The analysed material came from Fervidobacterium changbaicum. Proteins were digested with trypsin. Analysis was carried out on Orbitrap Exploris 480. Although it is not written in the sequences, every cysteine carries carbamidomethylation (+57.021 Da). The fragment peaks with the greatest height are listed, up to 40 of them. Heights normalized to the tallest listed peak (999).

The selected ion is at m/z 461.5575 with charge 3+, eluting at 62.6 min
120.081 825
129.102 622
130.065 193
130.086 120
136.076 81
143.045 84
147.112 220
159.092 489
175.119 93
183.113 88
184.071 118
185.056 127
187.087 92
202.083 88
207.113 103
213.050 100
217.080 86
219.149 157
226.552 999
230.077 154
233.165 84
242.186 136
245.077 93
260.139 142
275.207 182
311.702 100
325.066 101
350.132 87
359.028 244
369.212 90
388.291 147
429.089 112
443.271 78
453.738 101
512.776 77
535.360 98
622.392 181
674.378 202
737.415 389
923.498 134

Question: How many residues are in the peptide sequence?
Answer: Its length is 11 residues.

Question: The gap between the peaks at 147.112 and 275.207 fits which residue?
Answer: With a residue mass of 128.095, lysine (K) matches the gap of 128.095.

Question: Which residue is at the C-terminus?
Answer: Lysine (K)

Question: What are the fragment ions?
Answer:
  147.112 y1
  275.207 y2
  388.291 y3
  535.360 y4
  622.392 y5
  311.702 y5²⁺
  737.415 y6
  369.212 y6²⁺
  923.498 y7
  512.776 y8²⁺
  230.077 b2
  129.102 y1-H2O
  130.086 y1-NH3
  453.738 y7-NH3²⁺
  213.050 b2-NH3
  202.083 a2
  217.080 internal DE-CO
  242.186 internal LK
  245.077 internal DE
  350.132 internal DSF
  120.081 imm(F)
  159.092 imm(W)

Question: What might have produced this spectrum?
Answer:
* NDETWDSFLKK (99%)

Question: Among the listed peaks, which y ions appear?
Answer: y1, y2, y3, y4, y5, y6, y7 and y8.

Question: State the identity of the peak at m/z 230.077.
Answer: The peak at m/z 230.077 is b2: the first 2 residues (ND), charge 1+.

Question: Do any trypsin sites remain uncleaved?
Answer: 1, after K10.